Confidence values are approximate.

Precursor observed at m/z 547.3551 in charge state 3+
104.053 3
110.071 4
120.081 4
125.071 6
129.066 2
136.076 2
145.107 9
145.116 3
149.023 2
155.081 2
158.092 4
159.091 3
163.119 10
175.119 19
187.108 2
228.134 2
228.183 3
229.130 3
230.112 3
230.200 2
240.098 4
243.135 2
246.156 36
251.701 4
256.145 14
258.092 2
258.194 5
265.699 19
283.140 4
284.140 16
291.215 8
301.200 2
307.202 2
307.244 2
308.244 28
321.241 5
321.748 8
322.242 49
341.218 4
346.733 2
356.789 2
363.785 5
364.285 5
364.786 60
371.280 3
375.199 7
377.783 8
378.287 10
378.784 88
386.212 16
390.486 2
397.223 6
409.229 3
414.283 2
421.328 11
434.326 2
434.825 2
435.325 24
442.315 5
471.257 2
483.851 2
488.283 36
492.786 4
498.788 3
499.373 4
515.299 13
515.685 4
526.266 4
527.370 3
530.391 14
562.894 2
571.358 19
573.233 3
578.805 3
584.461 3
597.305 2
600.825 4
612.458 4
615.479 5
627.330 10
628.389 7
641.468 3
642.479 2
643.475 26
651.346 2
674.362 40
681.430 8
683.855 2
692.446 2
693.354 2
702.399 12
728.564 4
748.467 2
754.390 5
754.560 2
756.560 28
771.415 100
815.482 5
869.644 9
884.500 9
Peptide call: [iTRAQ4plex]-LK[iTRAQ4plex]LLLPWLEAR (0.99)
Mods: an iTRAQ 4-plex tag on the N-terminus and an iTRAQ 4-plex tag on K2; Elemental formula: C74[13C]6H134N18[15N]2O16; Calculated monoisotopic mass: 1639.0429 Da; Cleavages seen: 10 of 10; From protein: Clathrin heavy chain 1 (CLTC, Q00610); Observed mass: 1639.043 Da; Residues the ladder does not order: none
Fragment annotation: y1 at 175.119, y2 at 246.156, y3 at 375.199, y4 at 488.283, y5 at 674.362, y6 at 771.415, y6^2 at 386.212, y7 at 884.500, b1 at 258.194, b2 at 530.391, b2^2 at 265.699, b3 at 643.475, b3^2 at 322.242, b4 at 756.560, b4^2 at 378.784, b5 at 869.644, b5^2 at 435.325, b6^2 at 483.851, y1-NH3 at 158.092, y2-NH3 at 229.130, y4-NH3 at 471.257, y6-NH3 at 754.390, a1 at 230.200, a3 at 615.479, a4 at 728.564, int. LE at 243.135, int. PW-CO at 256.145, int. PW at 284.140, int. LPW at 397.223, int. K[iTRAQ4plex]LL at 499.373, int. PWLE at 526.266, int. PWLEA at 597.305, int. K[iTRAQ4plex]LLL at 612.458, immonium W at 159.091, whole tag at 145.107

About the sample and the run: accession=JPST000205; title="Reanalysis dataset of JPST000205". Source species: Homo sapiens. The digest was prepared with trypsin. Instrument used: LTQ Orbitrap Velos.